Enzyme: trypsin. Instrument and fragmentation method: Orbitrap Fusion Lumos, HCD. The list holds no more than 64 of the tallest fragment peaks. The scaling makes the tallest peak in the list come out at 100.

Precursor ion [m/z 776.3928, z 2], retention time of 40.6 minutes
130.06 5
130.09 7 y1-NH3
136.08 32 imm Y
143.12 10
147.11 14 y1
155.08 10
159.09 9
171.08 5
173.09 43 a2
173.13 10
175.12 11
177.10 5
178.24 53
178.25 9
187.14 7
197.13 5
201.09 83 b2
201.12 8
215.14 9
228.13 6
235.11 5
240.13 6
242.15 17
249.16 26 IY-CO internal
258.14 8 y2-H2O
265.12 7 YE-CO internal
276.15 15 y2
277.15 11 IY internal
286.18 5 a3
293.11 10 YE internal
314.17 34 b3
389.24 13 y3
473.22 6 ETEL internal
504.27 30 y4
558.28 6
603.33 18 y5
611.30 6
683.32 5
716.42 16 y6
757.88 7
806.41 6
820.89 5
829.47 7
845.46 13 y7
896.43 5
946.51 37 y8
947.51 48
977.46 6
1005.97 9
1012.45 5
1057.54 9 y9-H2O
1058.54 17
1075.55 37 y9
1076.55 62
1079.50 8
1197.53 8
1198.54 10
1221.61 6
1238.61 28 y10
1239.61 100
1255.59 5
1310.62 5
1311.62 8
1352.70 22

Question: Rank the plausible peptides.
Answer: AEIYETELVDIEK (confidence 99%)

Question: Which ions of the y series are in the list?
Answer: y1, y2, y3, y4, y5, y6, y7, y8, y9 and y10.

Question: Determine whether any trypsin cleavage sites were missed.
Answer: No missed sites.

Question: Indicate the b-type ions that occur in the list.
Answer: b2 and b3.